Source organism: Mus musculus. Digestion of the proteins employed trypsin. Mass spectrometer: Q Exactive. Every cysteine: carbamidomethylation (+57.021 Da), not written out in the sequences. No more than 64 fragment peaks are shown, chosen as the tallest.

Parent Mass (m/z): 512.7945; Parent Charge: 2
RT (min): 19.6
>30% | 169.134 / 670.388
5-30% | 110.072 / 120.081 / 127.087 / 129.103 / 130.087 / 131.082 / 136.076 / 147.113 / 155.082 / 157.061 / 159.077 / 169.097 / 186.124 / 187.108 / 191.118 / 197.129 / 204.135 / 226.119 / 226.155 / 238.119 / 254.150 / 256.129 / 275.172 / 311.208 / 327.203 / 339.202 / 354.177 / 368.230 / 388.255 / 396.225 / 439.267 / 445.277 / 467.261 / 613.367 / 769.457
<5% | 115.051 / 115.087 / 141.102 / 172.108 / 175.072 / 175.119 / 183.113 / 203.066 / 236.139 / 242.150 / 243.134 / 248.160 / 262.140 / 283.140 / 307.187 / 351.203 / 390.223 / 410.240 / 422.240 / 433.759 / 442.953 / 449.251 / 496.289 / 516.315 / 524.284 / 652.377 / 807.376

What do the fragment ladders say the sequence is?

Precursor record: m/z 512.7945 | charge 2+ | neutral mass 1023.574 Da.

With water plus a proton (19.018) as the starting point, the y ladder from the C-terminus reads:
y1 147.113: +128.095 = K
y2 204.135: +57.022 = G
y3 275.172: +71.037 = A
y4 388.255: +113.083 = L/I
y5 445.277: +57.022 = G
y6 516.315: +71.038 = A
y7 613.367: +97.052 = P
y8 670.388: +57.021 = G
y9 769.457: +99.069 = V
Last y -> MH+ (whole peptide): 255.12 = a gap of unknown composition

b ladder as read from the N-terminus, with a proton (1.007) as the base:
b2 159.077: +158.070 = a gap that could be A + S, or G + T
b3 256.129: +97.052 = P

The steps fix (158.070 Da)PVGPAGLAGK, where a mass stands for residues that they leave open. L stands for leucine or isoleucine, which have the same mass.

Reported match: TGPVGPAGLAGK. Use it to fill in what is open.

TG weighs 158.069, for the gap of 158.070.
Whole peptide: calculated 1023.571 Da, measured 1023.574.

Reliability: 0.99
Interpreted peaks:
y8: 670.388
y3: 275.172
y7: 613.367
y1-H2O: 129.103
y2: 204.135
int(GPA): 226.119
b3: 256.129
y1: 147.113
y5: 445.277
y9: 769.457
int(PAGLAG): 467.261
a2: 131.082
y1-NH3: 130.087
b2: 159.077
int(GPV): 254.150
int(PAGL): 339.202
y2-H2O: 186.124
y4: 388.255
b3-H2O: 238.119
y2-NH3: 187.108
y6: 516.315
int(PAGLA): 410.240
int(PVGPA): 422.240
y10++: 433.759
int(AGL): 242.150
int(PVGP): 351.203
int(GPAG): 283.140
y7++: 307.187